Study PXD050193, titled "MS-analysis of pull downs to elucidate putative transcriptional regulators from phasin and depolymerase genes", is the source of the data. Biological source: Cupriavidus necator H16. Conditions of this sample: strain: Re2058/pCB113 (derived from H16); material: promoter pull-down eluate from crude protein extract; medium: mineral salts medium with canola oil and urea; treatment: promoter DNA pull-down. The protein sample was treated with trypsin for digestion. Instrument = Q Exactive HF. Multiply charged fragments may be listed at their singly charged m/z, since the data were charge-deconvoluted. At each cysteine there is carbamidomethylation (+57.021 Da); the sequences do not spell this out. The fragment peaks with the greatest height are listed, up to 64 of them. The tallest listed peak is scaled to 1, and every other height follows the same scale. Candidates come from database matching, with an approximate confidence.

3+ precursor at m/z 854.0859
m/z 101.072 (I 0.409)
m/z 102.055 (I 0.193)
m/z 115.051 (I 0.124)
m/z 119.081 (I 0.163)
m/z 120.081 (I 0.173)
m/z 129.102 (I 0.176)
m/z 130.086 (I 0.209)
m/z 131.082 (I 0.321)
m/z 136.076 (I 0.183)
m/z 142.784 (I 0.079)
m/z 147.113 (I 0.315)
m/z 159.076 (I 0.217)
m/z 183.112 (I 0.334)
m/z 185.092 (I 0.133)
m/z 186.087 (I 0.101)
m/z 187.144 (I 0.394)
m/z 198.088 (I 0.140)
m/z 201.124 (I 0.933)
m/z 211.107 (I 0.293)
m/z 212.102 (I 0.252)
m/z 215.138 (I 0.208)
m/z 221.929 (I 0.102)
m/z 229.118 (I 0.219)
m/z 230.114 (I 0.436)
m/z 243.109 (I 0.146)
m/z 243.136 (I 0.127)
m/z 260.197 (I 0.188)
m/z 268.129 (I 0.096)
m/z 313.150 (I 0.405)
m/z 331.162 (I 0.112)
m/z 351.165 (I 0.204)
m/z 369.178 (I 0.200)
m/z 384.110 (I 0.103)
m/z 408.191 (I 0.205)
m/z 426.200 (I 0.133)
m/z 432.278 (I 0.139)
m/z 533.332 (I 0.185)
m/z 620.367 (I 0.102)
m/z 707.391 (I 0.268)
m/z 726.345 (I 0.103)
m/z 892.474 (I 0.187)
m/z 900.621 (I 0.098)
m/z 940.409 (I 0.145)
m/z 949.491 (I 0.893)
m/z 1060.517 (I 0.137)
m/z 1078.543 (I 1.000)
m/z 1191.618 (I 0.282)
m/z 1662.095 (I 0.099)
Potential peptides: {"EVGTGYFDAVTQTIEGGQSSTTALK": 0.99}
Modified residues: none; Calculated monoisotopic mass: 2559.2340 Da; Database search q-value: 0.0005; From protein: Isocitrate lyase (iclB, Q0K9J7); Protein positions: 392-416; Precursor neutral mass: 2559.236 Da
Fragment ions: 147.113 [y1]; 260.197 [y2]; 432.278 [y4]; 533.332 [y5]; 620.367 [y6]; 707.391 [y7]; 892.474 [y9]; 949.491 [y10]; 1078.543 [y11]; 1191.618 [y12]; 229.118 [b2]; 940.409 [b9]; 129.102 [y1-H2O]; 130.086 [y1-NH3]; 1060.517 [y11-H2O]; 211.107 [b2-H2O]; 268.129 [b3-H2O]; 369.178 [b4-H2O]; 426.200 [b5-H2O]; 102.055 [a1]; 201.124 [a2]; 115.051 [GG internal]; 131.082 [GT-CO internal]; 159.076 [GT internal]; 186.087 [GQ internal]; 187.144 [TI-CO internal]; 212.102 [TQ-H2O internal]; 215.138 [TI internal]; 230.114 [TQ internal]; 243.109 [GGQ internal]; 243.136 [IE internal]; 313.150 [TQT-H2O internal]; 331.162 [TQT internal]; 101.072 [imm. Q]; 120.081 [imm. F]; 136.076 [imm. Y]